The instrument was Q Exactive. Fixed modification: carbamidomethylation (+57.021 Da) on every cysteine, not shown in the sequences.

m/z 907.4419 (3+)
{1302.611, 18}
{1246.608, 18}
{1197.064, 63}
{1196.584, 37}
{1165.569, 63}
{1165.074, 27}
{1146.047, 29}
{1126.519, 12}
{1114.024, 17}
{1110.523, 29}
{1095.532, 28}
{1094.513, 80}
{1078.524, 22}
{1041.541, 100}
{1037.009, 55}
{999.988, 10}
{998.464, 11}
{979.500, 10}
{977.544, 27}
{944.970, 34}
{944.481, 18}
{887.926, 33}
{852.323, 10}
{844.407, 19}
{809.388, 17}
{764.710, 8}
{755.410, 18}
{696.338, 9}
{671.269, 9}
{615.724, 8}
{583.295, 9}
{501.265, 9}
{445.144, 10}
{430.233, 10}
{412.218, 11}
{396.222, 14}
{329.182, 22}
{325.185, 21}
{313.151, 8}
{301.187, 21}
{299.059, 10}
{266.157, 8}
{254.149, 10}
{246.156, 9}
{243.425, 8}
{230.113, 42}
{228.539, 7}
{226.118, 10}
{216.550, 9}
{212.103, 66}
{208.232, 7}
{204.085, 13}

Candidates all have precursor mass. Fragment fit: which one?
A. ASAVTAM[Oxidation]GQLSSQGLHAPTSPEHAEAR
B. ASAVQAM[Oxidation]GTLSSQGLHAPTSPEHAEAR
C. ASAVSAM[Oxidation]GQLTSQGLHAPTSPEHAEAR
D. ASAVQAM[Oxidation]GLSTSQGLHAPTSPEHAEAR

Option A, ASAVTAM[Oxidation]GQLSSQGLHAPTSPEHAEAR. Matched b and y ions by option: 17 for A, 12 for B, 10 for C and 10 for D.

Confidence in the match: 0.99
Ion assignments:
mz,ion
212.10,b3-H2O
230.11,b3
246.16,y2
301.19,a4
329.18,b4
412.22,b5-H2O
430.23,b5
501.27,b6
583.30,y5
809.39,y7
844.41,y16++
887.93,y17++
944.48,y18++
944.97,y18++ 13C
999.99,y19-NH3++
1037.01,y20++
1078.52,y21-CH4SO++
1094.51,y10
1095.53,y10 13C
1110.52,y21++
1146.05,y22++
1165.57,y11
1196.58,y23++
1302.61,y12